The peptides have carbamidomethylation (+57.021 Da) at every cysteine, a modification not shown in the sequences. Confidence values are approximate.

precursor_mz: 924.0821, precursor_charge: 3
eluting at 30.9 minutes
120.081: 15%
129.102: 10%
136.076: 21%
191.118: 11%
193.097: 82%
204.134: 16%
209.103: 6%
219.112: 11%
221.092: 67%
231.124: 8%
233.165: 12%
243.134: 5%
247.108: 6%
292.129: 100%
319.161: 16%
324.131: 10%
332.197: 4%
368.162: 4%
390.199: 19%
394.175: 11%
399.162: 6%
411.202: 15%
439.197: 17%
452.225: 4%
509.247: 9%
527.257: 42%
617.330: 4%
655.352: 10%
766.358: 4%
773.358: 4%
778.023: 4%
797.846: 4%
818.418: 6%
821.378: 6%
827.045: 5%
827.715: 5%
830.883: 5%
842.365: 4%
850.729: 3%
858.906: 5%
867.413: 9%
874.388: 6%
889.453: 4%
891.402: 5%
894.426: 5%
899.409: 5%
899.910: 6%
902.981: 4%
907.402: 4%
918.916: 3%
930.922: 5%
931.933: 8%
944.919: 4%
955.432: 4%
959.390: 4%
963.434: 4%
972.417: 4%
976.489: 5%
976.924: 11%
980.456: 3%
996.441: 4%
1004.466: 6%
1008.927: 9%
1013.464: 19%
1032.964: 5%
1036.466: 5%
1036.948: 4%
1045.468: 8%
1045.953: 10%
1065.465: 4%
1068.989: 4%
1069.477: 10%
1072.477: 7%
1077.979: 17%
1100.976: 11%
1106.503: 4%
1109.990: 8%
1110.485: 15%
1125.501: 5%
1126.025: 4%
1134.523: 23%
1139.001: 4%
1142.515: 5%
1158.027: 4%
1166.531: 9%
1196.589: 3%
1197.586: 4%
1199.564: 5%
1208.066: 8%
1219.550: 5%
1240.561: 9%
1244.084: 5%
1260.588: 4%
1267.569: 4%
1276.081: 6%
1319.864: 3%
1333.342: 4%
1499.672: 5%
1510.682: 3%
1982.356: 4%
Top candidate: GYAFIEYEHERDM[Oxidation]HSAYKHADGK
Certainty: 99%
Molecular formula: C122H172N34O39S; Explained intensity: 70%; Backbone bonds with an ion: 17 of 22; Observed mass: 2769.224 Da
Assignments: 204.134 (y2); 319.161 (y3); 390.199 (y4); 527.257 (y5); 655.352 (y6); 818.418 (y7); 889.453 (y8); 976.489 (y9); 1260.588 (y11); 766.358 (y13^2+); 830.883 (y14^2+); 899.409 (y15^2+); 1045.468 (y17^2+); 1109.990 (y18^2+); 1166.531 (y19^2+); 827.045 (y20^3+); 221.092 (b2); 292.129 (b3); 439.197 (b4); 1110.485 (b9); 976.924 (b16^2+); 129.102 (y1-18); 509.247 (y5-18); 1196.589 (y11-64); 867.413 (y15-64^2+); 1013.464 (y17-64^2+); 1036.466 (y17-18^2+); 1036.948 (y17-17^2+); 1077.979 (y18-64^2+); 1100.976 (y18-18^2+); 1134.523 (y19-64^2+); 955.432 (b8-18); 193.097 (a2); 411.202 (a4); 191.118 (int AF-28); 209.103 (int HA); 219.112 (int AF); 243.134 (int IE); 324.131 (int HAD); 332.197 (int AFI); 452.225 (int KHAD); 120.081 (F immonium); 136.076 (Y immonium); 899.910 (y15^2+ iso1); 1197.586 (y11-64 iso1)

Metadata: The sample originates from Homo sapiens. Sample details: clinical group: histologically normal; time: fetal; material: ovary; extract: basic reversed-phase peptide fractionation; method: basic reversed-phase fractionation, LTQ Orbitrap Elite; fraction: 05. Digestion of the proteins employed trypsin. The data were collected using HCD fragmentation.